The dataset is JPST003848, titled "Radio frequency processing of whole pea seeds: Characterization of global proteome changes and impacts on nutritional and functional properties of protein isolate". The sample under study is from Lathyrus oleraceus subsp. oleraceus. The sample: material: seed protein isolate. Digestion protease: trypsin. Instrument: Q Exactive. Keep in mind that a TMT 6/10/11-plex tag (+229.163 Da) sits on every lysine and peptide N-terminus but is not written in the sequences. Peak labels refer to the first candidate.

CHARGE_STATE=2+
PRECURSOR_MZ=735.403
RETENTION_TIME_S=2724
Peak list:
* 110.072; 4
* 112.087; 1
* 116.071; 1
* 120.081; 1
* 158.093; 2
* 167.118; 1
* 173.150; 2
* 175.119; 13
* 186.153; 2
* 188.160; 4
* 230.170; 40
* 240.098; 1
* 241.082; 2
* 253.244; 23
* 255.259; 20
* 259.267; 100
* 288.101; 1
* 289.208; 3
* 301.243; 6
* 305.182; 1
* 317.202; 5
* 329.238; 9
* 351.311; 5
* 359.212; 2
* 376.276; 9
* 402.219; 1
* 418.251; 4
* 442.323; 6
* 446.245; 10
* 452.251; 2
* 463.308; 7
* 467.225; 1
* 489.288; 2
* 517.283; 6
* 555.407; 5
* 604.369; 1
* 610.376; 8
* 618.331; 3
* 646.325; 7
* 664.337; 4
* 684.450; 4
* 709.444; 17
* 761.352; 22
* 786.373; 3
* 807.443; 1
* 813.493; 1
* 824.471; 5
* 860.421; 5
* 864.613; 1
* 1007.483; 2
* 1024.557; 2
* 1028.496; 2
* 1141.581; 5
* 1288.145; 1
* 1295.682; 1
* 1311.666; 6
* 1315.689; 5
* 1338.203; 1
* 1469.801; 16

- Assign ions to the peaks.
  y1 (376.276); y2 (463.308); y3 (610.376); y4 (709.444); y5 (824.471); y7 (1024.557); b1 (317.202); b2 (446.245); b3 (517.283); b4 (646.325); b5 (761.352); b6 (860.421); b7 (1007.483); y5-NH3 (807.443); a1 (289.208); a2 (418.251); a3 (489.288); a4 (618.331); immonium F (120.081); cleaved tag (230.170)

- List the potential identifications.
  1. SEAEDVFSK - very high

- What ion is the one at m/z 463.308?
  You are looking at y2 at m/z 463.308, which corresponds to the last 2 residues (SK), charge 1+.